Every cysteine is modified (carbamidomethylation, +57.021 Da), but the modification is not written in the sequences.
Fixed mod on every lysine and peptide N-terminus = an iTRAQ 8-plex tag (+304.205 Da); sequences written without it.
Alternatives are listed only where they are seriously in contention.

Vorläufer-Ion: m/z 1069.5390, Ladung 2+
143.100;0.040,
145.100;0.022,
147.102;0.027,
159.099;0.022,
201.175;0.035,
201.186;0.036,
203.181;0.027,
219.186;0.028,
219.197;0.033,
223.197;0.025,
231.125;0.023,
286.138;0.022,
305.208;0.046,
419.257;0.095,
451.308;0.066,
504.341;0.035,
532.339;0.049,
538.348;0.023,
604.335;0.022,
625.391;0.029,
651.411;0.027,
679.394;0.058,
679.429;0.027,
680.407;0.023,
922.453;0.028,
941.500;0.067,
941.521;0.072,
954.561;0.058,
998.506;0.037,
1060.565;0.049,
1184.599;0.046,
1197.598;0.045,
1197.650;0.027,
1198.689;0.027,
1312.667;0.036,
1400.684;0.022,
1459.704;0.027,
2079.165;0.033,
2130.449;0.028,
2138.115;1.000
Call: NLFFDGADSELSSK, 99%
Chemical formula: C81[13C]14H148N22[15N]2O31 | Mass error: -24.2 ppm | Bond coverage: 10 of 13 | Observed mass: 2137.063 Da | Residues whose order the peaks leave open: A7-D8, S9-E10, S13-K14
Peak identities:
- 538.348: y2
- 625.391: y3
- 1197.650: y9
- 1312.667: y10
- 1459.704: y11
- 419.257: b1
- 532.339: b2
- 941.500: b5
- 998.506: b6
- 1184.599: b8
- 1400.684: b10
- 504.341: a2
- 651.411: a3
- 1060.565: p-H2O²⁺
- 2138.115: p

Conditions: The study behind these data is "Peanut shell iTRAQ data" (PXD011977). The sample was taken from Arachis hypogaea. Sample conditions: run type: fraction series; material: shell; extract: high-pH reversed-phase peptide fraction; itraq channels: mixed treatment conditions. The digest was prepared with trypsin. These spectra were measured on TripleTOF 5600.